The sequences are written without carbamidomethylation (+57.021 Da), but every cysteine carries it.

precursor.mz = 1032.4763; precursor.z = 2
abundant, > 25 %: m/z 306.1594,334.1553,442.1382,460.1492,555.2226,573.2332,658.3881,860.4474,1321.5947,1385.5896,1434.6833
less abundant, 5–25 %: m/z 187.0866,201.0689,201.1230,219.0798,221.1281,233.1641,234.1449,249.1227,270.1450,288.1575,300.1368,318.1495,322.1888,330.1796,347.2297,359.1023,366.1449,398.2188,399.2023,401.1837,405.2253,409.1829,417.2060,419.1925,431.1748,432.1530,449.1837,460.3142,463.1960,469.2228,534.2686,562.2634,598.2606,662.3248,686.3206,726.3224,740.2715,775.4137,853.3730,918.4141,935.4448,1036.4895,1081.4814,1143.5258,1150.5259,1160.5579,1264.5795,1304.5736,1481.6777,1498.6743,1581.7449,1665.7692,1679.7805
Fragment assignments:
| m/z | ion |
|---|---|
| 1321.5947 | b12-NH3 |
| 1434.6833 | y12-CH4SO |
| 1385.5896 | y11 |
| 401.1837 | b4-H2O |
| 300.1368 | b3-H2O |
| 1264.5795 | y10-CH4SO |
| 1581.7449 | y13-CH4SO |
| 270.1450 | internal SVT-H2O |
| 1036.4895 | y8-CH4SO |
| 219.0798 | b2 |
| 726.3224 | y5 |
| 1150.5259 | y9-CH4SO |
| 662.3248 | y5-CH4SO |
| 935.4448 | y7-CH4SO |
| 534.2686 | y4-CH4SO |
| 405.2253 | y3-CH4SO |
| 322.1888 | y2 |
| 469.2228 | y3 |
| 1498.6743 | y12 |
| 201.0689 | b2-H2O |
| 598.2606 | y4 |
| 288.1575 | internal SVT |
| 419.1925 | b4 |
| 775.4137 | y6-CH4SO |
| 318.1495 | b3 |
Proposed sequence: MSVTFIGNNTCIQEM(ox)FR, confident, 99%
Modifications: oxidation on M15
Theoretical neutral mass: 2062.9275 Da
Bonds covered: 9 of 16
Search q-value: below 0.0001
Neutral mass: 2062.938 Da
Residues the ladder does not order: M1-S2, G7-I12, F16-R17
Apparently also in the isolation window: FWEVISDEHGVDPTGTYQGDSDLQLER, charge 3, m/z 1031.80; its peaks: b2 334.1553, b3 463.1960, b4 562.2634, y5 658.3881, y7 860.4474, y10 1160.5579, y13 1481.6777, y15 1679.7805

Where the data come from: This sample is of Leishmania mexicana MHOM/GT/2001/U1103 origin. Experimental condition: strain: MHOM/GT/2001/U1103 Cas9 T7; material: flagellar skeletons (axonemes) of promastigotes; genotype: parental (Cas9 T7); extract: detergent- and salt-insoluble flagellar skeleton fraction. Cleaved with trypsin. Measured on Q Exactive (HCD).